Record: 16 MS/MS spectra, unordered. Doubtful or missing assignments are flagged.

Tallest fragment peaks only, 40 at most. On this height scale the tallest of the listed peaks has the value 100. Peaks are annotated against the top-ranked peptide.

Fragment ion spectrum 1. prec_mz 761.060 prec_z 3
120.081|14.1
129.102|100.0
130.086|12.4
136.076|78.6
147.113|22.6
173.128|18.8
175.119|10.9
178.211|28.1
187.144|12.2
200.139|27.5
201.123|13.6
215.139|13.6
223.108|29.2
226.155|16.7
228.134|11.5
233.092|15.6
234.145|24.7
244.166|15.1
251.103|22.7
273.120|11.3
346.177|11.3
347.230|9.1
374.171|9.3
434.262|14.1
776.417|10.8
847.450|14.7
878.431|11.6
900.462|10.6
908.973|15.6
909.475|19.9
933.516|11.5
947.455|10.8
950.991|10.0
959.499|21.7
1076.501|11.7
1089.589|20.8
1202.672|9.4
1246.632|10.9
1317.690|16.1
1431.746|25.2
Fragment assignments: {"y1": 147.113, "y2": 234.145, "y3": 347.230, "y4": 434.262, "y7": 776.417, "y8": 847.450, "y10": 1089.589, "y11": 1202.672, "y12": 1317.690, "y13": 1431.746, "y17 2+": 908.973, "y18 2+": 959.499, "b2": 251.103, "y1-H2O": 129.102, "y1-NH3": 130.086, "y17-NH3 2+": 900.462, "y18-NH3 2+": 950.991, "b2-H2O": 233.092, "b3-H2O": 346.177, "b9-NH3": 947.455, "a2": 223.108, "internal SL-CO": 173.128, "internal LT-CO": 187.144, "internal KA": 200.139, "internal SL": 201.123, "internal LT": 215.139, "internal IN": 228.134, "internal TGN": 273.120, "internal TGNT": 374.171, "immonium Y": 136.076, "y17 2+ isotope": 909.475}
Proposed sequence: YSLTGNTINDINKAN(deam)NLSLSK
Chance of being right: 0.50
Runners-up: YSLTGNTINDINKANN(deam)LSLSK (0.45)

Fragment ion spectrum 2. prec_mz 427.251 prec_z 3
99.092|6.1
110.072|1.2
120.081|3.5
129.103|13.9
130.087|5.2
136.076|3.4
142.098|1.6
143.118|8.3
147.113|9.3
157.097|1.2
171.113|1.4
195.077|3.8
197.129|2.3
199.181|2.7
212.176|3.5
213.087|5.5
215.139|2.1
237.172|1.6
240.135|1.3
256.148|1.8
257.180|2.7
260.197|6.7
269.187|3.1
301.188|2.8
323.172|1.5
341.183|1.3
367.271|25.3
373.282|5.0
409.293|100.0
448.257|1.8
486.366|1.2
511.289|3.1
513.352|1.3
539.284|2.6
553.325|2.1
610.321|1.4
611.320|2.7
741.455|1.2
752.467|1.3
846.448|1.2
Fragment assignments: no assignments
Proposed sequence: none found

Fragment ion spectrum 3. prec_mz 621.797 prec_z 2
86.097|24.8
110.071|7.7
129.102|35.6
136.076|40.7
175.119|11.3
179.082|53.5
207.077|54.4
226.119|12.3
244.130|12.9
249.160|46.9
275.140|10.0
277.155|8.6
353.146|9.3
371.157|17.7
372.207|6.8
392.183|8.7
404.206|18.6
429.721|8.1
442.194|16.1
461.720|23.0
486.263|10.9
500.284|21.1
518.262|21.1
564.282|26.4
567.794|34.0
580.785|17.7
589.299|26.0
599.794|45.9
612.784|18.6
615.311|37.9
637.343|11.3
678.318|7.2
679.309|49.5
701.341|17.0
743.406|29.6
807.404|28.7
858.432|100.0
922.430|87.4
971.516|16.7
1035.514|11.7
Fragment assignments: {"y1": 175.119, "y4": 564.282, "y5": 679.309, "y6": 807.404, "y6 2+": 404.206, "y7": 922.430, "y7 2+": 461.720, "y8": 1035.514, "y8 2+": 518.262, "y4-CH4SO": 500.284, "y5-CH4SO": 615.311, "y6-CH4SO": 743.406, "y6-CH4SO 2+": 372.207, "y7-CH4SO": 858.432, "y7-CH4SO 2+": 429.721, "y8-CH4SO": 971.516, "y8-CH4SO 2+": 486.263, "immonium L/I": 86.097, "immonium Y": 136.076}
Proposed sequence: (ac)-YIDKDEM(ox)LR as its M+2 isotope
Chance of being right: 0.90
Runners-up: none found

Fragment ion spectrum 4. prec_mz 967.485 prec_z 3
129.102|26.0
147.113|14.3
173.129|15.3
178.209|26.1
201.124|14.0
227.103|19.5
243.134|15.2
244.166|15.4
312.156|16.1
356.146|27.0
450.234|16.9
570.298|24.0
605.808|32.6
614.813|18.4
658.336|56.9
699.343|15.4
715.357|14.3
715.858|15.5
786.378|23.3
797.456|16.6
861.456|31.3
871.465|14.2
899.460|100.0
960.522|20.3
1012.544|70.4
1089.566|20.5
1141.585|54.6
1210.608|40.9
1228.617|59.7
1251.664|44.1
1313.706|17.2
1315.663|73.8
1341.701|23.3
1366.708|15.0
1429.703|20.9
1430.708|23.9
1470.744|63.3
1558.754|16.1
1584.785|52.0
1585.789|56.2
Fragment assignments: {"y1": 147.113, "y6": 861.456, "y7": 960.522, "y8": 1089.566, "y10": 1315.663, "y10 2+": 658.336, "y11": 1429.703, "y11 2+": 715.357, "y12": 1558.754, "b5": 570.298, "b6": 699.343, "b7": 786.378, "b8": 899.460, "b8 2+": 450.234, "b9": 1012.544, "b10": 1141.585, "b11": 1228.617, "b11 2+": 614.813, "b12": 1341.701, "b13": 1470.744, "b14": 1584.785, "y1-H2O": 129.102, "y6-CH4SO": 797.456, "y10-CH4SO": 1251.664, "b11-H2O": 1210.608, "b11-H2O 2+": 605.808, "a8": 871.465, "a12": 1313.706, "internal SL-CO": 173.129, "internal SL": 201.124, "internal PE": 227.103, "internal IE": 243.134, "internal PEE": 356.146, "y11 2+ isotope": 715.858, "y11 isotope": 1430.708, "b14 isotope": 1585.789}
Proposed sequence: INDRAESLIESLENPEEVYKYM(ox)IK as its M+1 isotope
Chance of being right: 0.98
Runners-up: none found

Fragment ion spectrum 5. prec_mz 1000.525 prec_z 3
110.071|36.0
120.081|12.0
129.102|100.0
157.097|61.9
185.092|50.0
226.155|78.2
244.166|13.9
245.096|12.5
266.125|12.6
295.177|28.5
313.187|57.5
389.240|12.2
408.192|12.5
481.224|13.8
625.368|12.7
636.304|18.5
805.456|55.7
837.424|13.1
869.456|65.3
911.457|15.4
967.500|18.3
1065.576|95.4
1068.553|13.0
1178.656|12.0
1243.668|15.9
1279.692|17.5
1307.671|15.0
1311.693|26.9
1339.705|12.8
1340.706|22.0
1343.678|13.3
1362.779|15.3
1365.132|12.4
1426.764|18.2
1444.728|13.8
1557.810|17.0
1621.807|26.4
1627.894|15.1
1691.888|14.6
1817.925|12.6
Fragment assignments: no assignments
Proposed sequence: unknown

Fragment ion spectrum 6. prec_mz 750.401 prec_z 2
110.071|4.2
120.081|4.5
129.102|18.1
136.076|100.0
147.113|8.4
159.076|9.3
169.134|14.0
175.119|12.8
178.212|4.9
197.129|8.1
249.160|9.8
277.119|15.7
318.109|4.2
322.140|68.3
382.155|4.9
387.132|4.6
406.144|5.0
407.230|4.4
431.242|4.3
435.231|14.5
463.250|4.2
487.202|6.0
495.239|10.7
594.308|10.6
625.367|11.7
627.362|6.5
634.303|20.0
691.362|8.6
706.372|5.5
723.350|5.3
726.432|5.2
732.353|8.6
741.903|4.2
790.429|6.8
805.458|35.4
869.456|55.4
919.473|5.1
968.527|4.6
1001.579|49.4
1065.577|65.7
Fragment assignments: {"y1": 147.113, "y5": 625.367, "y7": 869.456, "y8": 968.527, "y9": 1065.577, "b2": 159.076, "b3": 322.140, "y1-H2O": 129.102, "y7-CH4SO": 805.458, "y9-CH4SO": 1001.579, "internal PV-CO": 169.134, "internal PV": 197.129, "internal PM(ox)H": 382.155, "internal PM(ox)HI": 495.239, "internal PM(ox)HIV": 594.308, "internal PVPM(ox)HI": 691.362, "internal PM(ox)HIVE": 723.350, "immonium H": 110.071, "immonium Y": 136.076}
Proposed sequence: SAYIPVPM(ox)HIVEK
Chance of being right: 0.99
Runners-up: none found

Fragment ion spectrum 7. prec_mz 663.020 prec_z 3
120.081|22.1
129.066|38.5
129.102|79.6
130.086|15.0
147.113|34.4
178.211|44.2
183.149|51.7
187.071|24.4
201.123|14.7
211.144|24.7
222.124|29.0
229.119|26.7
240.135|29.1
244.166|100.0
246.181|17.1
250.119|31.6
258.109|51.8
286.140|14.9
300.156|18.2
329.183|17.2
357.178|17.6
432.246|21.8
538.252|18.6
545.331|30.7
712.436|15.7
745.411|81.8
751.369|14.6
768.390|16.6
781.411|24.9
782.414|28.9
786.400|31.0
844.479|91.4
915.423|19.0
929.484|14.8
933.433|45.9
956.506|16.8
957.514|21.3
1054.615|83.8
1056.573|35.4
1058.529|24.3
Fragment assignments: {"y1": 147.113, "y2": 246.181, "y4": 432.246, "y5": 545.331, "y7": 745.411, "y8": 844.479, "y10": 1054.615, "b7": 786.400, "b8": 933.433, "y1-H2O": 129.102, "y1-NH3": 130.086, "b2-H2O": 240.135, "b7-H2O": 768.390, "b8-H2O": 915.423, "internal PL-CO": 183.149, "internal GE": 187.071, "internal EV-CO": 201.123, "internal PL": 211.144, "internal EV": 229.119, "internal GEV": 286.140, "internal VAE": 300.156, "internal LEN": 357.178}
Proposed sequence: EKLENTAM(ox)PLVAEIGEVK
Chance of being right: 0.99
Runners-up: none found

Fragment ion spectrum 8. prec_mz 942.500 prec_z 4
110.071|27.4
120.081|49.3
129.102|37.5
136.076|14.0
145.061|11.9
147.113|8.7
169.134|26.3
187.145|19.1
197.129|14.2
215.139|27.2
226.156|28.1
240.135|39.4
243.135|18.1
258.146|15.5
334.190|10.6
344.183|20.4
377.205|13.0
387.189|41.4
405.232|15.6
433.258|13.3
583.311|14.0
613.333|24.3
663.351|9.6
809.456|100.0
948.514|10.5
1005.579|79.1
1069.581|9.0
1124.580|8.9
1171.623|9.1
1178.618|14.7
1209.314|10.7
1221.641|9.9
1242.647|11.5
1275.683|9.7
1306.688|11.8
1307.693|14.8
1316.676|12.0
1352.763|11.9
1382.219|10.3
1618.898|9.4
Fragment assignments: no assignments
Proposed sequence: none found

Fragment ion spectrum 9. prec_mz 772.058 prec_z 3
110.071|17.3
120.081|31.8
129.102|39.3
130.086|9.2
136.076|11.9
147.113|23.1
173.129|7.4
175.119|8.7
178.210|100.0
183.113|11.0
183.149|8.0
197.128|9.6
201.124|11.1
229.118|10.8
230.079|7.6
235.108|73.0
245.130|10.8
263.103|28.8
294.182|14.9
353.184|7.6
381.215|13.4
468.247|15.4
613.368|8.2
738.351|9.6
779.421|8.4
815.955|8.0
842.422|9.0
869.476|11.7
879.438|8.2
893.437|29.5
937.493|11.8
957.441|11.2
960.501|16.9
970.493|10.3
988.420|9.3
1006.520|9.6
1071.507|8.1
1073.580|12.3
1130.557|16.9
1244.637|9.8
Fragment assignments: no assignments
Proposed sequence: unassigned

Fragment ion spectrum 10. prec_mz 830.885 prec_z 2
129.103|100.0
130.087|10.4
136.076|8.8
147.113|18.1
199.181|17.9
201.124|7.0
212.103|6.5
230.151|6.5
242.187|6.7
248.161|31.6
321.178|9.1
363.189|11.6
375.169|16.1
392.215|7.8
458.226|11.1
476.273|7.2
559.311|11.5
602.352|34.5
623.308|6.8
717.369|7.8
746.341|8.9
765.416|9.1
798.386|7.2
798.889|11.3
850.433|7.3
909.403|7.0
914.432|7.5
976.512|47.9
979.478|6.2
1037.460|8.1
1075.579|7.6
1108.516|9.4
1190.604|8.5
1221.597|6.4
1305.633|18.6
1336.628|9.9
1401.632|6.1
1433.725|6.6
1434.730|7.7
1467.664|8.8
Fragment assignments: {"y1": 147.113, "y2": 248.161, "y3": 363.189, "y4": 476.273, "y5": 623.308, "y7": 914.432, "b3": 375.169, "b6": 746.341, "b7": 909.403, "b8": 1037.460, "y1-H2O": 129.103, "y1-NH3": 130.087, "y2-H2O": 230.151, "y5-CH4SO": 559.311, "y7-CH4SO": 850.433, "y8-CH4SO": 979.478, "y9-CH4SO": 1108.516, "y10-CH4SO": 1221.597, "y11-CH4SO": 1336.628, "y12-CH4SO": 1467.664, "precursor-CH4SO 2+": 798.386, "immonium Y": 136.076, "precursor-CH4SO 2+ isotope": 798.889}
Proposed sequence: KMDLEEYQM(ox)IDTK as its M+1 isotope
Chance of being right: 0.99
Runners-up: none found

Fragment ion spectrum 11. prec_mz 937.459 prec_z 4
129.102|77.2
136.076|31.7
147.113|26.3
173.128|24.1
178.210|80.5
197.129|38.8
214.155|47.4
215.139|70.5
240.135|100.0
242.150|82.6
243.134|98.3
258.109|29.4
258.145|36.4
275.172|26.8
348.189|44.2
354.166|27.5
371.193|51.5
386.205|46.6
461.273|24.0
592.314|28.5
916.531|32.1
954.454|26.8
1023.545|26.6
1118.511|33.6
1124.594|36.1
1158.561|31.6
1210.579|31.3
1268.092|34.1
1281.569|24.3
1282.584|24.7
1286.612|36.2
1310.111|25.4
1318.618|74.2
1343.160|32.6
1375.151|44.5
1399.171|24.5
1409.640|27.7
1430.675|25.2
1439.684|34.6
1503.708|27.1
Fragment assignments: no assignments
Proposed sequence: none found

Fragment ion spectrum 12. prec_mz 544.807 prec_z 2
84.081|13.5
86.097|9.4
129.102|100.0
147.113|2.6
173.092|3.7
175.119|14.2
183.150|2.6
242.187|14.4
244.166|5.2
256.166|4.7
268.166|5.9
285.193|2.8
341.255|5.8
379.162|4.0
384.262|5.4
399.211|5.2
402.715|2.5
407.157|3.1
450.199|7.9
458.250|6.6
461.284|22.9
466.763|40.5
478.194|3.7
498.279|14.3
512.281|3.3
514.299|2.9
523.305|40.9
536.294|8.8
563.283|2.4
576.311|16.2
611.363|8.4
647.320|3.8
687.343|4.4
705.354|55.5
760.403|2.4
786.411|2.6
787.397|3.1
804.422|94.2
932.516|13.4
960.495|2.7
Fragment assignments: {"y1": 175.119, "y4": 461.284, "y5": 576.311, "y6": 705.354, "y7": 804.422, "y7 2+": 402.715, "y8": 932.516, "y8 2+": 466.763, "y6-H2O": 687.343, "y7-H2O": 786.411, "y7-NH3": 787.397, "y8-NH3 2+": 458.250, "immonium K-NH3": 84.081, "immonium L/I": 86.097}
Proposed sequence: (ac)-IKVEDGTKR as its M+1 isotope
Chance of being right: 0.90
Runners-up: none found

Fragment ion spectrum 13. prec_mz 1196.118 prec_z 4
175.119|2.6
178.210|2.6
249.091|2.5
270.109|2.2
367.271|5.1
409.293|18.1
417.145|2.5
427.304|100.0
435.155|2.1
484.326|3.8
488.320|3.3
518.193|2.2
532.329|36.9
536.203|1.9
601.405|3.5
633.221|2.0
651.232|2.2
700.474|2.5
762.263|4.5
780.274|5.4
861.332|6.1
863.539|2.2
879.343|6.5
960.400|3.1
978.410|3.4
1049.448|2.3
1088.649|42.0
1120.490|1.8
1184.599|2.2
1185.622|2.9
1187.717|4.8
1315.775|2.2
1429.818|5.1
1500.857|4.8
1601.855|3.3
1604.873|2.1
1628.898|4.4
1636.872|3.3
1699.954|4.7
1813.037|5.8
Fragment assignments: no assignments
Proposed sequence: unknown

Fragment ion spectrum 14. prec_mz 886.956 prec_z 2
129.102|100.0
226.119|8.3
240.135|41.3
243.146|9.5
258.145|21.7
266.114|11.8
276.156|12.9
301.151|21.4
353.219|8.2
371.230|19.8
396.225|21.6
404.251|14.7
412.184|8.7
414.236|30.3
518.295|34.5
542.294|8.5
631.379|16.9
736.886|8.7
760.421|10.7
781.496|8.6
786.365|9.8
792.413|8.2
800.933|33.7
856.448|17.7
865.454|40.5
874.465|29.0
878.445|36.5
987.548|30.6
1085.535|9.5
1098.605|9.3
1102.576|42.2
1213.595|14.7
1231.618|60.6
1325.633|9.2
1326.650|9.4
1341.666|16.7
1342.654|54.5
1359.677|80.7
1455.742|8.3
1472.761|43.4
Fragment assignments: {"y2": 276.156, "y3": 404.251, "y4": 518.295, "y5": 631.379, "y6": 760.421, "y7": 874.465, "y8": 987.548, "y9": 1102.576, "y10": 1231.618, "y11": 1359.677, "y12": 1472.761, "y12 2+": 736.886, "y13 2+": 800.933, "y1-H2O": 129.102, "y2-H2O": 258.145, "y7-H2O": 856.448, "y11-H2O": 1341.666, "y11-NH3": 1342.654, "y12-NH3": 1455.742, "y13-NH3 2+": 792.413, "internal NK": 243.146}
Proposed sequence: (ac)-EKIQEDINEINKEK as its M+1 isotope
Chance of being right: 0.99
Runners-up: none found

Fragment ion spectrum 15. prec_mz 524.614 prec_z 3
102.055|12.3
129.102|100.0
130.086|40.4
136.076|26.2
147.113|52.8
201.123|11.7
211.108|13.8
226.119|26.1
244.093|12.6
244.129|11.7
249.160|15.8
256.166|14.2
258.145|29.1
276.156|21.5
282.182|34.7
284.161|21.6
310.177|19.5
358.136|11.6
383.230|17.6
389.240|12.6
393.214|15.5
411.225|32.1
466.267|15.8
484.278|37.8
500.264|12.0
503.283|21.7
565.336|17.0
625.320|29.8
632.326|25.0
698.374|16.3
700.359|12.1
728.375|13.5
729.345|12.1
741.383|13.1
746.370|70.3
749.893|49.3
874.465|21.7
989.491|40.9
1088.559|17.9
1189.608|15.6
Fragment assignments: no assignments
Proposed sequence: no peptide assigned

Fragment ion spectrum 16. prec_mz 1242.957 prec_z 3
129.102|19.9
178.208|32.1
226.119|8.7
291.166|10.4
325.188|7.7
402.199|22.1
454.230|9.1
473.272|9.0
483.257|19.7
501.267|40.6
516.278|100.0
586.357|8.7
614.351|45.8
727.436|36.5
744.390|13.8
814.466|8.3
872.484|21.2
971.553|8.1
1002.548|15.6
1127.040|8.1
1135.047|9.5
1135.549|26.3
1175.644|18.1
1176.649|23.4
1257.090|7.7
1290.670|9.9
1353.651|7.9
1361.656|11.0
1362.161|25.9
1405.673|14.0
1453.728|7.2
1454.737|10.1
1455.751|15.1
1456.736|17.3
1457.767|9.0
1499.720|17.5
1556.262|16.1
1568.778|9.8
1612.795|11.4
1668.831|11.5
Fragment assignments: no assignments
Proposed sequence: none found

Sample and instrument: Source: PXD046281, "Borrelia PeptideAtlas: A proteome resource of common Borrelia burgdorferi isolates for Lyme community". Derived from Borreliella burgdorferi. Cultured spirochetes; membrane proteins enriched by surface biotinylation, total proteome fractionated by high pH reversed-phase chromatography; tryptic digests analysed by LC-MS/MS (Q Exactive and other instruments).